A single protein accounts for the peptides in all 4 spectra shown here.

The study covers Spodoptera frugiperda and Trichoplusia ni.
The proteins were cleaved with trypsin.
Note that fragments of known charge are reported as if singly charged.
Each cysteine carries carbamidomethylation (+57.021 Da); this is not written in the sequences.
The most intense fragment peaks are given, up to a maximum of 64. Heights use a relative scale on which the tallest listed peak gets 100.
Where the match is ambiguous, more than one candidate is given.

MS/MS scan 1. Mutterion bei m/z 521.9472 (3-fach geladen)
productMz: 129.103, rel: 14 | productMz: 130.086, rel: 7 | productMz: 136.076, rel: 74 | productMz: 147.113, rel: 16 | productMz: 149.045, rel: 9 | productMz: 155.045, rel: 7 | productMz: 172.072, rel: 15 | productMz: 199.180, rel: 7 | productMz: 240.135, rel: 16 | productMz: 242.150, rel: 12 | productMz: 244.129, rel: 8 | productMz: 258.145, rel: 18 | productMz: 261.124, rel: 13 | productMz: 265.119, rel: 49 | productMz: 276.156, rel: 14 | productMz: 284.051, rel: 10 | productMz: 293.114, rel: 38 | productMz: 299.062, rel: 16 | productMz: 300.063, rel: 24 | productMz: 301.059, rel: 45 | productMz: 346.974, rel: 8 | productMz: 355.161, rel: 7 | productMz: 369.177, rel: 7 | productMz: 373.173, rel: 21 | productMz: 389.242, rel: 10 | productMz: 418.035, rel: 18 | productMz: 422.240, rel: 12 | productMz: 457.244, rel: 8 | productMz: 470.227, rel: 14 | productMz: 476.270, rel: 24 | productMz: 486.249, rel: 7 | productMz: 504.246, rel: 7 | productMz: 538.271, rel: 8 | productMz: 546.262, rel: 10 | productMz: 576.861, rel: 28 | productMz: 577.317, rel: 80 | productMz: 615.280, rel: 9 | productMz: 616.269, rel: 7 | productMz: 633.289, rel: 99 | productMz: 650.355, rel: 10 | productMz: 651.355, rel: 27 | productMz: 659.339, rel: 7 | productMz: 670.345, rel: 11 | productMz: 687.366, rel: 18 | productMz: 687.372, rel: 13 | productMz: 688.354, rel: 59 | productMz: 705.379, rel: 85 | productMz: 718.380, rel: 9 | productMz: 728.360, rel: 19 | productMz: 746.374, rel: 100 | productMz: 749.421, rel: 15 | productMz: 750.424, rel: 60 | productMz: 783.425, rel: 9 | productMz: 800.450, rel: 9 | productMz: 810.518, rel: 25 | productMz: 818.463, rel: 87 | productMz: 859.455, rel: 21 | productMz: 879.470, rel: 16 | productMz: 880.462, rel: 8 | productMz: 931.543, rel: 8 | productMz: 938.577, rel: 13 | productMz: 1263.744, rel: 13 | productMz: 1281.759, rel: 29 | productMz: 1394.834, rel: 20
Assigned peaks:
147.11: y1+ +K
276.16: y2+ +E
389.24: y3+ +L
476.27: y4+ +S
577.32: y5+ +T
705.38: y6+ +Q
818.46: y7+ +L
931.54: y8+ +I
244.13: b2+ +DK
373.17: b3+ +E
470.23: b4+ +P
633.29: b5+ +Y
746.37: b6+ +I
859.46: b7+ +L
129.10: y1-H2O+
130.09: y1-NH3+
258.15: y2-H2O+
687.37: y6-H2O+
688.35: y6-NH3+
800.45: y7-H2O+
355.16: b3-H2O+
615.28: b5-H2O+
616.27: b5-NH3+
728.36: b6-H2O+
718.38: a6+
242.15: int(LQ)
261.12: int(PY)
136.08: imm(Y)
Peptide: DKEPYILQTSLEK
Conf.: confident

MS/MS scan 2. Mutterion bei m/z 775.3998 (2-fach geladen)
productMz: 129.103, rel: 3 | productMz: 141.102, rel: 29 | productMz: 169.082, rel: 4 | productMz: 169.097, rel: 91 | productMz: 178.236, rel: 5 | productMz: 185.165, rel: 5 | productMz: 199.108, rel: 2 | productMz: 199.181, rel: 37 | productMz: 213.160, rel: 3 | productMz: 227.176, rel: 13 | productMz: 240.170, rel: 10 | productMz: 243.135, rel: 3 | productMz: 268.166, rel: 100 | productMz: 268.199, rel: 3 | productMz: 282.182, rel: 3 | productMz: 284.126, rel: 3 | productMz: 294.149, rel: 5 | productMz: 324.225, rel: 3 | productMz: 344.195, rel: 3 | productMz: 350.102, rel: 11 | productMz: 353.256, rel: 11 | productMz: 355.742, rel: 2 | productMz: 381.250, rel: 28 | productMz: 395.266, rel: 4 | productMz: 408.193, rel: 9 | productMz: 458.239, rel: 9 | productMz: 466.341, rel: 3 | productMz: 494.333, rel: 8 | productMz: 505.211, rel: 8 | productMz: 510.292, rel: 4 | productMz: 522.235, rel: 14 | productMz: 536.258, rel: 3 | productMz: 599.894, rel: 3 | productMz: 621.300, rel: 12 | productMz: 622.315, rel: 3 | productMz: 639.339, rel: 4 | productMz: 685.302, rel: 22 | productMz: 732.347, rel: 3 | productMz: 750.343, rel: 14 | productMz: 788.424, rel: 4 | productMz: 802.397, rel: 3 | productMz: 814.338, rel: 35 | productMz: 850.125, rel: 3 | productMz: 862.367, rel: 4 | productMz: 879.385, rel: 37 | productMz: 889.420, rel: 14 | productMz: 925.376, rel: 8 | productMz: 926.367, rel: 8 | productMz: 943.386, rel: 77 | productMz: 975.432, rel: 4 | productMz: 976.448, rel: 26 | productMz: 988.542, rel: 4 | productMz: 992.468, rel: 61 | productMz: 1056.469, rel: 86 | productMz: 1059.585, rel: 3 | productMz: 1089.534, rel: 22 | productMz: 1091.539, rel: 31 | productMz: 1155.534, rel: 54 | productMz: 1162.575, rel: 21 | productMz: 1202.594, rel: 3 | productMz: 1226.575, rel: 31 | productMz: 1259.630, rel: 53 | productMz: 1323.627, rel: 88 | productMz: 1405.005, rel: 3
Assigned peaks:
294.15: y2+ +M(ox)K
408.19: y3+ +N
522.24: y4+ +N
685.30: y5+ +Y
814.34: y6+ +E
943.39: y7+ +E
1056.47: y8+ +I
1155.53: y9+ +V
1226.58: y10+ +A
1323.63: y11+ +P
227.18: b2+ +LL
324.23: b3+ +P
395.27: b4+ +A
494.33: b5+ +V
129.10: y1-H2O+
344.20: y3-CH4SO+
458.24: y4-CH4SO+
505.21: y4-NH3+
621.30: y5-CH4SO+
750.34: y6-CH4SO+
879.39: y7-CH4SO+
925.38: y7-H2O+
926.37: y7-NH3+
992.47: y8-CH4SO+
1091.54: y9-CH4SO+
1162.58: y10-CH4SO+
1259.63: y11-CH4SO+
199.18: a2+
466.34: a5+
141.10: int(PA-CO)
169.10: int(PA)
185.17: int(VI-CO)
213.16: int(VI)
243.14: int(IE)
268.17: int(PAV)
282.18: int(LPA)
381.25: int(LPAV)
510.29: int(PAVIE)
639.34: int(PAVIEE)
Peptide: LLPAVIEEYNNM(ox)K
Conf.: confident

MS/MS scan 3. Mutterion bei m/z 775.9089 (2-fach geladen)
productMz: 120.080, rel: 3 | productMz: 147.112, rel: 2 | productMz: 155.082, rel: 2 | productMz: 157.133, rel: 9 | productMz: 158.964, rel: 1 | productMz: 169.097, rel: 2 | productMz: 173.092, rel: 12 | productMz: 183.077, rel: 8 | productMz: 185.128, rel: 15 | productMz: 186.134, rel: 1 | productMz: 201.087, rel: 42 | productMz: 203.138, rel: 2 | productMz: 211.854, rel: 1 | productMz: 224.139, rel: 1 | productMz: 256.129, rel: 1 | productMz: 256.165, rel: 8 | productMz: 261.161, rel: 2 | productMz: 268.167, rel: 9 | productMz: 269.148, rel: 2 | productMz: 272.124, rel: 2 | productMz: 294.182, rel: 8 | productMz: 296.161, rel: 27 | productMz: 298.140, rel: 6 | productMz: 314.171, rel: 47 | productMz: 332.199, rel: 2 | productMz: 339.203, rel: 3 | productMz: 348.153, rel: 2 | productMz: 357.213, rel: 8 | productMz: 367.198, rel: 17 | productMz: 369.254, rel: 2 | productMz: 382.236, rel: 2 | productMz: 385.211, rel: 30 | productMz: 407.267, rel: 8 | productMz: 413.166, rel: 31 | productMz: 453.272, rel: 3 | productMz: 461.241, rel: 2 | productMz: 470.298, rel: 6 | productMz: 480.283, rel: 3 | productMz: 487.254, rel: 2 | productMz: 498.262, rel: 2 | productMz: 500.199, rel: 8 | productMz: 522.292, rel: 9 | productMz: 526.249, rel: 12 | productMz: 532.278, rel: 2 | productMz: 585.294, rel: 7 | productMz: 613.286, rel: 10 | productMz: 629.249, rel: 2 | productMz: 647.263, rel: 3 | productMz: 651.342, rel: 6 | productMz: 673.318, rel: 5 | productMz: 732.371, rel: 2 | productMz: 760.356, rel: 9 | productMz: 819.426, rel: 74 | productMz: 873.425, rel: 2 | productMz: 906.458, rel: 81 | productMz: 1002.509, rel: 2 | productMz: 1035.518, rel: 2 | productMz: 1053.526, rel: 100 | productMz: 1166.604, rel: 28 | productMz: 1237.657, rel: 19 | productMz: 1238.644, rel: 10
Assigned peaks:
147.11: y1+ +K
294.18: y2+ +F
407.27: y3+ +I
522.29: y4+ +D
651.34: y5+ +E
819.43: y7+ +PA
906.46: y8+ +S
1053.53: y9+ +F
1166.60: y10+ +L
1237.66: y11+ +A
201.09: b2+ +EA
314.17: b3+ +L
385.21: b4+ +A
1035.52: y9-H2O+
183.08: b2-H2O+
296.16: b3-H2O+
367.20: b4-H2O+
480.28: b5-H2O+
173.09: a2+
357.21: a4+
157.13: int(AL-CO)
169.10: int(PA)
185.13: int(AL)
256.13: int(SPA)
256.17: int(ALA)
261.16: int(LF)
298.14: int(PAE)
332.20: int(ALF)
413.17: int(PAED)
526.25: int(PAEDI)
673.32: int(PAEDIF)
120.08: imm(F)
186.13: int(AL) iso1
Peptide: EALALFSPAEDIFK
Conf.: confident

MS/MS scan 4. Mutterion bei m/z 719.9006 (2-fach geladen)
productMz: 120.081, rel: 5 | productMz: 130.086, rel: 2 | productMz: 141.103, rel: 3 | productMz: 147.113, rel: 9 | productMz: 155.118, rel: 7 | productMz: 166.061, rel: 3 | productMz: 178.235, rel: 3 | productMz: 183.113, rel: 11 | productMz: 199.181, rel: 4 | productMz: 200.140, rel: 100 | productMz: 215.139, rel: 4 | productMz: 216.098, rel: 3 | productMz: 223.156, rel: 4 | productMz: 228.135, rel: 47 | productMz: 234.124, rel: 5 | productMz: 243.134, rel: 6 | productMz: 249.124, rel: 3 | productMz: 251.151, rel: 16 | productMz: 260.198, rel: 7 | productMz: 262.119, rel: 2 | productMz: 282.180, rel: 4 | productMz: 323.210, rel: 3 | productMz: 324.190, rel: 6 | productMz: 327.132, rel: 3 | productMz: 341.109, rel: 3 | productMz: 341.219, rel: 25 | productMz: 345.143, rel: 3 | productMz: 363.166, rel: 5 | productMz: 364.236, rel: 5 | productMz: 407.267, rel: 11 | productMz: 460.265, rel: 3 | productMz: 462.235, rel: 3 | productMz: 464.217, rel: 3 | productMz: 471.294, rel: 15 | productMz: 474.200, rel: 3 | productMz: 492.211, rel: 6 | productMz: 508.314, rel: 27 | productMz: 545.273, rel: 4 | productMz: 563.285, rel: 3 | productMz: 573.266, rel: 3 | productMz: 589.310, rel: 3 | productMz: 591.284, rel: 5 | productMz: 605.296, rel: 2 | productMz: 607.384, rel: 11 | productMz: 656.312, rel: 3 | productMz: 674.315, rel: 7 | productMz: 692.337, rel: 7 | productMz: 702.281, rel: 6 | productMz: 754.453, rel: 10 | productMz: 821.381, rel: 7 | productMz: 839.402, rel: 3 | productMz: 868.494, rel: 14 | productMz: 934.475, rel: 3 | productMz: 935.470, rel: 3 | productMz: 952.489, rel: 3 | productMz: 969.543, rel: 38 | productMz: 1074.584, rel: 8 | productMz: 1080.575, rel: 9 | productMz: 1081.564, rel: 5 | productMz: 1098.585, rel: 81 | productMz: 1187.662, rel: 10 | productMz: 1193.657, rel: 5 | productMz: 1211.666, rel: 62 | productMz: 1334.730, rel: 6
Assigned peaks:
147.11: y1+ +K
260.20: y2+ +I
407.27: y3+ +F
508.31: y4+ +T
607.38: y5+ +V
754.45: y6+ +F
868.49: y7+ +N
969.54: y8+ +T
1098.59: y9+ +E
1211.67: y10+ +I
228.14: b2+ +NL
341.22: b3+ +I
130.09: y1-NH3+
1080.58: y9-H2O+
1081.56: y9-NH3+
1193.66: y10-H2O+
323.21: b3-H2O+
324.19: b3-NH3+
200.14: a2+
215.14: int(IE-CO)
216.10: int(TN)
234.12: int(NF-CO)
243.13: int(IE)
249.12: int(TF)
262.12: int(NF)
327.13: int(ETN-H2O)
345.14: int(ETN)
363.17: int(TNF)
462.24: int(TNFV)
492.21: int(ETNF)
120.08: imm(F)
Peptide: NLIETNFVTFIK
Conf.: confident

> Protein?
Elongator complex protein 1 (LOC113503364, A0A7E5WLQ1, Trichoplusia ni).

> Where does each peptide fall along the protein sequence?
EALALFSPAEDIFK (930-943), LLPAVIEEYNNMK (1064-1076), NLIETNFVTFIK (1077-1088), DKEPYILQTSLEK (1195-1207).

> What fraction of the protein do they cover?
In residues: 52 of 1273, or 4%.